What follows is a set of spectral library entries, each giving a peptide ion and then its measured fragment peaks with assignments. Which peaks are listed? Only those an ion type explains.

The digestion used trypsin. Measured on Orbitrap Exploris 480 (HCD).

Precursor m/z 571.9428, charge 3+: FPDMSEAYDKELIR
m/z 102.055 (I=101) [immonium E]
m/z 120.081 (I=999) [immonium F]
m/z 136.075 (I=405) [immonium Y]
m/z 175.119 (I=162) [y1]
m/z 217.133 (I=119) [a2]
m/z 504.280 (I=95) [y8^2+]
m/z 522.920 (I=532) [y13^3+]
m/z 530.330 (I=113) [y4]
m/z 612.317 (I=181) [y10^2+]
m/z 658.423 (I=106) [y5]
m/z 677.836 (I=220) [y11^2+]
m/z 735.350 (I=482) [y12^2+]
m/z 773.453 (I=138) [y6]
m/z 783.877 (I=326) [y13^2+]
m/z 936.513 (I=125) [y7]
m/z 1007.551 (I=120) [y8]
Chance of being right: 99%

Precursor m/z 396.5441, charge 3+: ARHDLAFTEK
m/z 102.054 (I=127) [immonium E]
m/z 110.071 (I=95) [immonium H]
m/z 120.081 (I=368) [immonium F]
m/z 129.102 (I=327) [y1-H2O]
m/z 130.086 (I=219) [y1-NH3]
m/z 147.112 (I=270) [y1]
m/z 183.105 (I=124) [b3^2+]
m/z 240.619 (I=999) [b4^2+]
m/z 258.144 (I=139) [y2-H2O]
m/z 276.155 (I=135) [y2]
m/z 297.161 (I=381) [b5^2+]
m/z 332.679 (I=209) [b6^2+]
m/z 365.204 (I=82) [b3]
m/z 377.203 (I=208) [y3]
m/z 447.731 (I=90) [b8-H2O^2+]
m/z 480.231 (I=748) [b4]
m/z 524.271 (I=344) [y4]
m/z 593.313 (I=143) [b5]
m/z 595.308 (I=394) [y5]
m/z 664.351 (I=218) [b6]
m/z 811.424 (I=79) [b7]
Chance of being right: 99%